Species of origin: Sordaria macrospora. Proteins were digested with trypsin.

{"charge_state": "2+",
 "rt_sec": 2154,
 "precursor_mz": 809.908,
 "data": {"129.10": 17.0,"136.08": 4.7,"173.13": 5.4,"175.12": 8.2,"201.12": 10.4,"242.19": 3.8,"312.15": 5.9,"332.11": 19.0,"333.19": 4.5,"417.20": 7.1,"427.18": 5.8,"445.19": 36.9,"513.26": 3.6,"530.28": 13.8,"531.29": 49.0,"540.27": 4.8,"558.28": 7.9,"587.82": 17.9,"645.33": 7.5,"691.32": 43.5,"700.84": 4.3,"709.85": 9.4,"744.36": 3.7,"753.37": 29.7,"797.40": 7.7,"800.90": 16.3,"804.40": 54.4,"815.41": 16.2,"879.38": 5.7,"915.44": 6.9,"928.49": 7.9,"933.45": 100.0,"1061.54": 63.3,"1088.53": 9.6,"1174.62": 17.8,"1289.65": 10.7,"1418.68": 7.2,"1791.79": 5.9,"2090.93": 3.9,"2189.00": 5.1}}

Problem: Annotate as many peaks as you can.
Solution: 175.12 is y1 +R | 333.19 is y3 +GT | 531.29 is y5 +PT | 691.32 is y6 +C(cam) | 804.40 is y7 +L | 933.45 is y8 +E | 1061.54 is y9 +K | 1174.62 is y10 +L | 587.82 is y10(2+) | 1289.65 is y11 +D | 645.33 is y11(2+) | 1418.68 is y12 +E | 709.85 is y12(2+) | 753.37 is y13(2+) +S | 201.12 is b2 +IS | 445.19 is b4 +ED | 558.28 is b5 +L | 815.41 is b7 +KE | 928.49 is b8 +L | 1088.53 is b9 +C(cam) | 915.44 is y8-H2O | 700.84 is y12-H2O(2+) | 744.36 is y13-H2O(2+) | 312.15 is b3-H2O | 427.18 is b4-H2O | 540.27 is b5-H2O | 797.40 is b7-H2O | 173.13 is a2 | 417.20 is a4 | 530.28 is a5 | 800.90 is parent-H2O(2+) | 242.19 is int(LK) | 332.11 is int(SED)

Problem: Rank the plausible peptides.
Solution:
- ISEDLKELC(cam)PTGTR (prob. 0.99)

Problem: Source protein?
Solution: Phosphoketolase (SMACR_06396, A0A8S8ZI62), residues 362 to 375.

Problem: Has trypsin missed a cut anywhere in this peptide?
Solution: n = 1; after K6.

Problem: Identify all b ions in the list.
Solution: b2, b4, b5, b7, b8 and b9.

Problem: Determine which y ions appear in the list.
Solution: y1, y3, y5, y6, y7, y8, y9, y10, y11, y12 and y13.